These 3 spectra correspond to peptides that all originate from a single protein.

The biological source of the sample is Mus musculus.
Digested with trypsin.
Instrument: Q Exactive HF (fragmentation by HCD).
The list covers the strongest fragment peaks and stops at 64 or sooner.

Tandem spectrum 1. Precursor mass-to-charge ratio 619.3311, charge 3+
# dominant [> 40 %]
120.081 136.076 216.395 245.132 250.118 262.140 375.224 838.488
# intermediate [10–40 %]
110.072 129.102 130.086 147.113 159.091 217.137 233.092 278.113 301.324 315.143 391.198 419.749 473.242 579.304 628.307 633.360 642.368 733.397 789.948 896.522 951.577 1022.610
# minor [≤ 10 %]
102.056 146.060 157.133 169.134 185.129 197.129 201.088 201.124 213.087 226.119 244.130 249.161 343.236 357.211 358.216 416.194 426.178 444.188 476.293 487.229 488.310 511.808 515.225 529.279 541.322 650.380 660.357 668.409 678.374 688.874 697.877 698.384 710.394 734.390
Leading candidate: NYLAEGWALPVTHTRK
Confidence: 99%
Fragment matches: 147.113 y1 | 541.322 y4 | 642.368 y5 | 838.488 y7 | 419.749 y7(2+) | 951.577 y8 | 476.293 y8(2+) | 1022.610 y9 | 511.808 y9(2+) | 633.360 y11(2+) | 697.877 y12(2+) | 733.397 y13(2+) | 789.948 y14(2+) | 278.113 b2 | 391.198 b3 | 129.102 y1-H2O | 130.086 y1-NH3 | 688.874 y12-H2O(2+) | 250.118 a2 | 157.133 int. LA-CO | 169.134 int. PV-CO | 185.129 int. LA | 197.129 int. PV | 201.088 int. AE | 201.124 int. VT | 315.143 int. GWA | 444.188 int. AEGW | 102.056 E immonium | 110.072 H immonium | 136.076 Y immonium | 159.091 W immonium | 698.384 y12(2+) isotope

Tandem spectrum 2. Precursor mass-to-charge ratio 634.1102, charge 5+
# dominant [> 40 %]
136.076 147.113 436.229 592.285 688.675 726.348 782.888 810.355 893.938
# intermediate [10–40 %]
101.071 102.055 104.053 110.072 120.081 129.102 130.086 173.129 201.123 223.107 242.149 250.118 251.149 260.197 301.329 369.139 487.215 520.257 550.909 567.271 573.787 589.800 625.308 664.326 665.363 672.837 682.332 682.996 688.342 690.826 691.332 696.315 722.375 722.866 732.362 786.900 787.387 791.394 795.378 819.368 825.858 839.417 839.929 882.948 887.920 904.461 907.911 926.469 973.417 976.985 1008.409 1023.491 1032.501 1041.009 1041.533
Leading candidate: HLGQMENYLQTSSLLASDHHLTEEERK
Confidence: 99%
Fragment matches: 147.113 y1 | 791.394 y6 | 904.461 y7 | 1041.533 y8 | 589.800 y9(2+) | 690.826 y11(2+) | 726.348 y12(2+) | 782.888 y13(2+) | 882.948 y15(2+) | 926.469 y16(2+) | 976.985 y17(2+) | 1041.009 y18(2+) | 251.149 b2 | 436.229 b4 | 567.271 b5 | 696.315 b6 | 810.355 b7 | 973.417 b8 | 487.215 b8(2+) | 893.938 b16(2+) | 129.102 y1-H2O | 130.086 y1-NH3 | 1032.501 y18-NH3(2+) | 173.129 int. SL-CO | 201.123 int. SL | 242.149 int. LQ | 101.071 Q immonium | 102.055 E immonium | 104.053 M immonium | 110.072 H immonium | 136.076 Y immonium | 691.332 y11(2+) isotope

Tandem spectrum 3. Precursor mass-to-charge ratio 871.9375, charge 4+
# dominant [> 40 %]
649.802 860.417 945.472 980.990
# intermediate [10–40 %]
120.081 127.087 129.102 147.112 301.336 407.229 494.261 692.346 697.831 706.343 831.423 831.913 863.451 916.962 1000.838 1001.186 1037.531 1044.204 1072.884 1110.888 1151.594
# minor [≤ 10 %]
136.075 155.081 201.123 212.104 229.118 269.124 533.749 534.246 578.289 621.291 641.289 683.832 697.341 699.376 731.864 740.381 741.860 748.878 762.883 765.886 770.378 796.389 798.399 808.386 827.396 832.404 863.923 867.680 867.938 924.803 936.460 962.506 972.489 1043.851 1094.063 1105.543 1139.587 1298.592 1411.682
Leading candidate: GPNSEDLNRTVDLLAGLGAERPETANTAQSPYK
Confidence: 99%
Fragment matches: 147.112 y1 | 407.229 y3 | 494.261 y4 | 731.864 y13(2+) | 796.389 y14(2+) | 831.913 y15(2+) | 860.417 y16(2+) | 916.962 y17(2+) | 945.472 y18(2+) | 980.990 y19(2+) | 1037.531 y20(2+) | 1094.063 y21(2+) | 1151.594 y22(2+) | 924.803 y26(3+) | 962.506 y27(3+) | 1000.838 y28(3+) | 1043.851 y29(3+) | 1072.884 y30(3+) | 1110.888 y31(3+) | 155.081 b2 | 269.124 b3 | 1298.592 b12 | 649.802 b12(2+) | 1411.682 b13 | 706.343 b13(2+) | 762.883 b14(2+) | 798.399 b15(2+) | 129.102 y1-H2O | 936.460 y18-H2O(2+) | 533.749 b10-H2O(2+) | 534.246 b10-NH3(2+) | 641.289 b12-NH3(2+) | 697.341 b13-H2O(2+) | 697.831 b13-NH3(2+) | 127.087 a2 | 867.680 parent-NH3(4+) | 201.123 int. TV | 212.104 int. PN | 229.118 int. DL | 136.075 Y immonium | 867.938 parent-NH3(4+) isotope

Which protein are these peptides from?
Trafficking protein particle complex subunit 10 (Trappc10, Q3TLI0).

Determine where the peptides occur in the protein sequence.
GPNSEDLNRTVDLLAGLGAERPETANTAQSPYK (410-442), NYLAEGWALPVTHTRK (508-523), HLGQMENYLQTSSLLASDHHLTEEERK (531-557).

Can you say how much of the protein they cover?
The coverage comes to 76 of 1258 residues, or 6%.